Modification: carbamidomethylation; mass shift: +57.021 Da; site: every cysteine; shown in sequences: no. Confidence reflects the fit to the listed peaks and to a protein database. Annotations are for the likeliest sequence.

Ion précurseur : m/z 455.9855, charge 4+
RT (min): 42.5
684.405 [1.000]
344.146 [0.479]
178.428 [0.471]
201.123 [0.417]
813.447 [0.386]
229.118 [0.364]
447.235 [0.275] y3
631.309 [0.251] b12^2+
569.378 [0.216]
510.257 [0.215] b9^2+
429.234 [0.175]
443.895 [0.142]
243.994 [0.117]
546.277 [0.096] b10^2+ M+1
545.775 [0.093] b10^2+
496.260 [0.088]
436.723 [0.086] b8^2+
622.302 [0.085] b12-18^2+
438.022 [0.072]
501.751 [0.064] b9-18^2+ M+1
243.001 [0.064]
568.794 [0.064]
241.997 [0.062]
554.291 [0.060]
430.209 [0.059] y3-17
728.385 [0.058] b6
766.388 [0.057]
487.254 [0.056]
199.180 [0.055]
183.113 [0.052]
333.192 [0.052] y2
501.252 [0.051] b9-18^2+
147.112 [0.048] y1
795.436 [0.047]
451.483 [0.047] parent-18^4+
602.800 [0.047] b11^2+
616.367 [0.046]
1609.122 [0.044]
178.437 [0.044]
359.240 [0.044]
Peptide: YLRGTHGSFANGINWK (secure, 99%)
Chemical formula: C83H121N25O22
Calculated monoisotopic mass: 1819.9118 Da
Precursor mass error: +0.6 ppm
Bond coverage: 9 of 15
From protein: Ficolin-2 (FCN2, Q15485)
Protein's organism: Homo sapiens
Measured neutral mass: 1819.913 Da
Apparently also in the isolation window: VEDIPLAR/2 at m/z 456.76, with 229.118 -> b2, 344.146 -> b3, 359.240 -> y3, 569.378 -> y5, 684.405 -> y6, 813.447 -> y7

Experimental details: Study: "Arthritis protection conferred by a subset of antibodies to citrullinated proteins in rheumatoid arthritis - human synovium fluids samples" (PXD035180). The sample material stems from Homo sapiens. Recorded for this sample: material: synovial fluid, immunoprecipitated; clinical group: rheumatoid arthritis. Proteolysis was carried out with trypsin. MS2 spectra: HCD, acquired on Orbitrap Fusion Lumos.